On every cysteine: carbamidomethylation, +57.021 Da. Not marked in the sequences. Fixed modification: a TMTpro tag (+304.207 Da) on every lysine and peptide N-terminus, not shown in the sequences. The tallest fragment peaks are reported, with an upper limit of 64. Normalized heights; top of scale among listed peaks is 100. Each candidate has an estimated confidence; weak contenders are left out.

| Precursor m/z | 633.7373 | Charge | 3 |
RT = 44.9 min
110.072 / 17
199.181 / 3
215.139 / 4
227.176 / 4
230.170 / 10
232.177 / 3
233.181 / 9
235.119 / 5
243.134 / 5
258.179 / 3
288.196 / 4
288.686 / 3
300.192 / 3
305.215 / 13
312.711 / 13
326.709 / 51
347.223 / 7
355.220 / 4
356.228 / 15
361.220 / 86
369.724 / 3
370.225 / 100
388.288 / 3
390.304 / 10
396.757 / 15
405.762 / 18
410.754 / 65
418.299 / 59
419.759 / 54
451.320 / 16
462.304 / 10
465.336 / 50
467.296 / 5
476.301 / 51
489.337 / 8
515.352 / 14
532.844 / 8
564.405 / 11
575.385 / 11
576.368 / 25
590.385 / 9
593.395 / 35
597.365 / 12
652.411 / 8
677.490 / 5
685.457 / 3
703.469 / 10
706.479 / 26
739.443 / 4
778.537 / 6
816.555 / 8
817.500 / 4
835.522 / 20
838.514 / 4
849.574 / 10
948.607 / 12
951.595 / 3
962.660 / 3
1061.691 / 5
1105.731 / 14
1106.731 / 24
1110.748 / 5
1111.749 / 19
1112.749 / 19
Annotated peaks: -
Best hit: not identified
Neutral mass: 1898.190 Da

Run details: The biological source of the sample is Homo sapiens. Conditions of this sample: material: cells; health: childhood B cell precursor acute lymphoblastic leukemia; extract: soluble protein after heat treatment; fraction: 56. The protease used was trypsin. The spectra come from Q Exactive HF, and fragmentation was by HCD.